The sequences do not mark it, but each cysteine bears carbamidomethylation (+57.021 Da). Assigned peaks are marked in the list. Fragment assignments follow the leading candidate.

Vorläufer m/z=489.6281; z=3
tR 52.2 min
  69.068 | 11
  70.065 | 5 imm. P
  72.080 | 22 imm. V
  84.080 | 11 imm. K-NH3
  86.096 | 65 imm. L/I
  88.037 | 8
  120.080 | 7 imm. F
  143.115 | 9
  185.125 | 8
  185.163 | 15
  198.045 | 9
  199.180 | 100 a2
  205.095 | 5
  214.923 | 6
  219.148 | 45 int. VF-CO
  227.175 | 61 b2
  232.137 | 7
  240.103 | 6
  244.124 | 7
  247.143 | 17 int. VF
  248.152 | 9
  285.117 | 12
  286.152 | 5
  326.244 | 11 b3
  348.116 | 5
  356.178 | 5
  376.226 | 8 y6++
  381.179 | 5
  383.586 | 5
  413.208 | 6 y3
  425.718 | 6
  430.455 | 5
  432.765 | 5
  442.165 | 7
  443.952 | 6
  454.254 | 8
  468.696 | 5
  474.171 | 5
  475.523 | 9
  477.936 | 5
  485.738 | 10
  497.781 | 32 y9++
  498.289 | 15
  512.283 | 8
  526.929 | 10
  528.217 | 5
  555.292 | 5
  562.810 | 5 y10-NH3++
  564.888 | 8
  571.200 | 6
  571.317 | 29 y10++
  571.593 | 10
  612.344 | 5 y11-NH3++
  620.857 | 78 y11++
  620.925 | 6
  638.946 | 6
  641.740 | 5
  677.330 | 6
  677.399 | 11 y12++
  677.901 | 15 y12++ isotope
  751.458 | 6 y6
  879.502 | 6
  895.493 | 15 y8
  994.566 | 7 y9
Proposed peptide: IIVFVGSPIKHEK, probability 0.99
Molecular formula: C70H115N17O17
Share of listed intensity explained: 65%
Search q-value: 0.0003
Observed mass: 1465.862 Da

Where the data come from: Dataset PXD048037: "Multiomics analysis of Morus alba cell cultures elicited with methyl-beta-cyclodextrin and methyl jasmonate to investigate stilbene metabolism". Species sampled: Morus alba. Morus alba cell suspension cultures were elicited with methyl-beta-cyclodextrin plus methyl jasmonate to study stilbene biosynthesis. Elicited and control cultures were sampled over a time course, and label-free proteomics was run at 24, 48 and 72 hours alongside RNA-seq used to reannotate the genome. Recorded for this sample: material: suspension culture cells; extract: total protein, phenol extraction, tryptic digest. Peptides were produced with trypsin as the protease. Fragmentation by CID; spectra measured on 6550 iFunnel Q-TOF LC/MS.